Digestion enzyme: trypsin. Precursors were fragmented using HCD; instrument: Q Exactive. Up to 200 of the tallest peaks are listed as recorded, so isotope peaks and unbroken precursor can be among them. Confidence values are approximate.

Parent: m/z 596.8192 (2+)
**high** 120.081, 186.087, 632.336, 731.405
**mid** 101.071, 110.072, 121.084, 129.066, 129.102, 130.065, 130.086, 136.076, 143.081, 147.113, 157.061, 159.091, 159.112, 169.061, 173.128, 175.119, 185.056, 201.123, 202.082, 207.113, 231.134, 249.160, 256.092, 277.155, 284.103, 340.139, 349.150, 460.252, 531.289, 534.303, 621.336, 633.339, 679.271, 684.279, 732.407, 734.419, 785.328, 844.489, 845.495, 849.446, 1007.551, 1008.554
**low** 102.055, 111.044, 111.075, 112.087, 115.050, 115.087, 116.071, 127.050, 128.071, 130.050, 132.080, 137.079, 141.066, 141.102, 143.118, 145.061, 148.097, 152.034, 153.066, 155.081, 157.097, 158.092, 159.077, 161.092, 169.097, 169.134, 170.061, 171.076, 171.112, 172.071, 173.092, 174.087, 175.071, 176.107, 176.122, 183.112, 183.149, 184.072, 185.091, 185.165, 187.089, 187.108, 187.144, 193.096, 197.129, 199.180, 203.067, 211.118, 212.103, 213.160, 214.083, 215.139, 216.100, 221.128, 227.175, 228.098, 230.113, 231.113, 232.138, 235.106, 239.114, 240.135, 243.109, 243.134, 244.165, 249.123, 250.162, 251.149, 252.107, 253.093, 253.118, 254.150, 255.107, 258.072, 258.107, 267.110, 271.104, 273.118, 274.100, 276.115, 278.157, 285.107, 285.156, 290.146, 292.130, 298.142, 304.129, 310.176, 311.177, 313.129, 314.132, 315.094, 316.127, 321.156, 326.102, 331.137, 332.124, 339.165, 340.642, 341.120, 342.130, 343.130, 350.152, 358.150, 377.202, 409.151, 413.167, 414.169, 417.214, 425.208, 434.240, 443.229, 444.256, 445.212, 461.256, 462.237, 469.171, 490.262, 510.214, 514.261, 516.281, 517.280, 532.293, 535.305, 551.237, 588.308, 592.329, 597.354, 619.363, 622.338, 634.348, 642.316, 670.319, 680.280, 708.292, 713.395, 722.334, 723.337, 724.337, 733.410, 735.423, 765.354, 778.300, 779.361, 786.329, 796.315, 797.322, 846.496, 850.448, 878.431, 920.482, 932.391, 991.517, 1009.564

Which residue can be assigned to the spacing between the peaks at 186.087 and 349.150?
The gap is 163.063, which matches tyrosine (Y), residue mass 163.063.

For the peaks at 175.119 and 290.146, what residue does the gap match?
The distance between the peaks is 115.027, which fits the residue mass of aspartate (D), 115.027.

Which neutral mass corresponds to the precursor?
That works out to 1191.624 Da: (m/z − 1.00728) × 2.

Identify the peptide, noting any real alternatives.
GQYLVTAGLDR, secure

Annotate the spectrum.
{"101.07": "imm. Q", "112.09": "imm. R-NH3", "136.08": "imm. Y", "137.08": "imm. Y M+1", "158.09": "a2", "169.06": "b2-NH3", "175.12": "y1", "176.12": "y1 M+1", "186.09": "b2", "187.09": "b2 M+1", "212.10": "int. TAG-H2O", "230.11": "int. TAG", "273.12": "y2-NH3", "290.15": "y2", "321.16": "a3", "331.14": "b3-H2O", "332.12": "b3-NH3", "349.15": "b3", "350.15": "b3 M+1", "434.24": "a4", "443.23": "y4-NH3", "445.21": "b4-NH3", "460.25": "y4", "461.26": "y4 M+1", "462.24": "b4", "514.26": "y5-NH3", "531.29": "y5", "532.29": "y5 M+1", "588.31": "prec-NH3²⁺", "632.34": "y6", "633.34": "y6 M+1", "634.35": "y6 M+2", "713.40": "y7-H2O", "731.41": "y7", "732.41": "y7 M+1", "733.41": "y7 M+2", "844.49": "y8", "845.50": "y8 M+1", "846.50": "y8 M+2", "1007.55": "y9", "1008.55": "y9 M+1", "1009.56": "y9 M+2"}

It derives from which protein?
LD41718p (Dmel\CG2260, Q9W3K3), residues 349 to 359.

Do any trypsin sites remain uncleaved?
No missed cleavages.

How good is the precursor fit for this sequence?
Error -0.8 ppm vs. calculated m/z 596.8197.